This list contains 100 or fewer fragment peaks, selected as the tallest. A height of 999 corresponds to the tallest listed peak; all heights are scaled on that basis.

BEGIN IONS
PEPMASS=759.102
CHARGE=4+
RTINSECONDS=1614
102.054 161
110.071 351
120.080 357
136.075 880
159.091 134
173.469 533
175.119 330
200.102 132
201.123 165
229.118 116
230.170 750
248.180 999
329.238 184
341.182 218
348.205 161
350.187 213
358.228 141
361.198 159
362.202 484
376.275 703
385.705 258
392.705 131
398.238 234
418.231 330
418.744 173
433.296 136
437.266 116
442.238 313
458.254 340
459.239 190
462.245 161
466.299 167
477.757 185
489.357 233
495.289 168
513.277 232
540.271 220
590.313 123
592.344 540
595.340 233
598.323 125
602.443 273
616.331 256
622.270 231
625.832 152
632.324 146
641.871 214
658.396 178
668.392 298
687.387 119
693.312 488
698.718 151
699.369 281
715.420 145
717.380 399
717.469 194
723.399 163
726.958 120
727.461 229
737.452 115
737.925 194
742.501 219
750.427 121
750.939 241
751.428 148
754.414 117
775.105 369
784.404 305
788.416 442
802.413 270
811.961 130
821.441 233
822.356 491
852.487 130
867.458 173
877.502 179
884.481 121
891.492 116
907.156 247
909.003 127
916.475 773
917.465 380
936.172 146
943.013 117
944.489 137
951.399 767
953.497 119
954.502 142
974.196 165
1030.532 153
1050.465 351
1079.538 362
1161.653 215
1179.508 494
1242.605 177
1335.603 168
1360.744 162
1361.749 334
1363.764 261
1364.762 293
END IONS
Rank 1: (tmt)-GMPTTAQYYVNNEGVEVEEAC(cam)TWR
How sure: almost certain
Not ruled out: none in contention
PTMs: a TMT 6/10/11-plex tag on the N-terminus and carbamidomethylation on C21; Formula: C128[13C]4H198N33[15N]O44S2; Cleavages seen: 17 of 23; Taxon: Chaetomium thermophilum; Precursor neutral mass: 3032.379 Da; Residues whose order the peaks leave open: G1-M2, P3-T4, V10-E13, G14-V15
Matched peaks:
m/z 136.075: imm. Y
m/z 916.475: b(7)
m/z 951.399: y(7)
m/z 230.170: tag ion
m/z 1179.508: y(9)
m/z 822.356: y(6)
m/z 693.312: y(5)
m/z 788.416: b(6)
m/z 717.380: b(5)
m/z 1079.538: b(8)
m/z 1050.465: y(8)
m/z 418.231: b(2)
m/z 175.119: y(1)
m/z 699.369: b(5)-18
m/z 616.331: b(4)
m/z 622.270: y(4)
m/z 1242.605: b(9)
m/z 1335.603: y(11)
m/z 462.245: y(3)
m/z 102.054: imm. E
m/z 361.198: y(2)
m/z 159.091: imm. W
m/z 598.323: b(4)-18

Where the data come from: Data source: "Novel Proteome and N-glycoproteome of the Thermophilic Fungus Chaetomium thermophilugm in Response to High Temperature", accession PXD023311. The sample is from Thermochaetoides thermophila. The sample: strain: CGMCC 3.17990; material: mycelium; medium: CCM medium; time: 3 days growth; temperature: 30, 50 and 55 °C mixed in one TMT set; fraction: 8. Digestion: trypsin. The instrument was Q Exactive Plus, and the fragmentation method was HCD.